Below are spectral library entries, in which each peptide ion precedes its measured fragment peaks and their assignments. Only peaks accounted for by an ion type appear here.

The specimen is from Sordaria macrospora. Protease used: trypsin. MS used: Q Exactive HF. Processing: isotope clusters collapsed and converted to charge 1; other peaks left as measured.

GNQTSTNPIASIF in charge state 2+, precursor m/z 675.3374
101.071 182 Imm-Q
120.081 999 Imm-F
166.086 336 y_1
172.071 154 b_2
279.171 207 y_2
282.181 209 int. PIA
283.104 101 b_3-NH3
300.128 159 b_3
325.186 73 int. NPI
369.213 133 int. PIAS
383.164 91 b_4-H2O
384.152 87 b_4-NH3
396.225 66 int. NPIA
401.179 221 b_4
470.199 68 b_5-H2O
488.215 58 b_5
629.374 133 y_6-H2O
647.379 148 y_6
685.286 142 b_7-H2O
686.277 180 b_7-NH3
703.300 266 b_7
800.337 40 b_8
1053.499 112 b_11-H2O
1054.486 53 b_11-NH3
1071.499 61 b_11
1167.582 47 b_12-NH3
Confidence: 99%

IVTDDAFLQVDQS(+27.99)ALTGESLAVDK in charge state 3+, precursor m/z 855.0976
183.114 90 int. VT-H2O
185.165 340 a_2
197.129 51 int. LT-H2O
200.139 154 int. QV-CO
201.124 68 int. VT
213.160 204 b_2
215.103 55 int. VD
215.140 67 int. LT
228.135 116 int. QV
242.151 98 int. LQ
244.093 140 int. DQ
254.149 97 int. LTG-H2O
262.140 296 y_2
272.163 68 int. LTG
286.139 81 int. AVD
332.109 92 int. TDD
334.140 59 int. DAF
341.220 58 int. LQV
343.160 88 int. QVD
361.208 185 y_3
403.144 86 int. TDDA
432.246 262 y_4
447.224 54 int. DAFL
544.258 63 b_5
545.333 93 y_5
597.290 83 b_6-H2O
615.300 156 b_6
632.365 244 y_6
734.368 54 a_7
744.358 124 b_7-H2O
761.409 131 y_7
762.369 439 b_7
818.427 999 y_8
875.451 195 b_8
919.476 993 y_9
985.492 60 b_9-H2O
1003.513 243 b_9
1032.560 409 y_10
1103.586 361 y_11
1218.621 310 y_12
1346.667 86 y_13
1461.708 268 y_14
Confidence: 90%